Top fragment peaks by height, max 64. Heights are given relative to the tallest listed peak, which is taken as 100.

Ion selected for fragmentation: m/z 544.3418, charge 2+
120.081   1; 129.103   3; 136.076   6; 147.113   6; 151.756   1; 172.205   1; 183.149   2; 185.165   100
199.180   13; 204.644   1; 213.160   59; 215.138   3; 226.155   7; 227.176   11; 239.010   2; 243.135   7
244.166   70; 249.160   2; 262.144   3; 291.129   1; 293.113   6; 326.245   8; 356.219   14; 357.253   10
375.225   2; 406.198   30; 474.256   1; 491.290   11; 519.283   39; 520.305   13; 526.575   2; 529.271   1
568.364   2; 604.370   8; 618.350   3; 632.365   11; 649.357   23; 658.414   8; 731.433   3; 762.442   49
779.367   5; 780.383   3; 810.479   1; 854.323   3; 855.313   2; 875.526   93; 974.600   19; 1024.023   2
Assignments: [(147.11, "y_1 +K"), (244.17, "y_2 +P"), (357.25, "y_3 +I"), (649.36, "y_5 +EY"), (762.44, "y_6 +L"), (875.53, "y_7 +I"), (974.60, "y_8 +V"), (213.16, "b_2 +IV"), (326.25, "b_3 +I"), (568.36, "b_5 +LE"), (731.43, "b_6 +Y"), (129.10, "y_1-18"), (226.16, "y_2-18"), (185.17, "a_2"), (199.18, "IL-28 internal"), (215.14, "LE-28 internal"), (227.18, "IL internal"), (243.14, "LE internal"), (293.11, "EY internal"), (356.22, "ILE internal"), (406.20, "LEY internal"), (519.28, "ILEY internal"), (136.08, "immonium Y")]
Potential peptides: {"IVILEYIPK": "99%"}
Modified residues: none
Calculated monoisotopic mass: 1086.6689 Da
Precursor error: +0.2 ppm
Bond coverage: 8 of 8
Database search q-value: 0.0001
Order not fixed by the main ion series: none

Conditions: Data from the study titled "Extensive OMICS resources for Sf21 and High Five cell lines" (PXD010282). The study covers Spodoptera frugiperda and Trichoplusia ni. Conditions of this sample: strain: High Five; material: cells; extract: tryptic peptides, high pH reversed-phase prefractionated; method: MaxQuant Andromeda peak list, HCD FTMS. Enzymatic digestion was performed using trypsin. Fragment peaks have been charge-reduced to 1+ wherever their charge could be determined.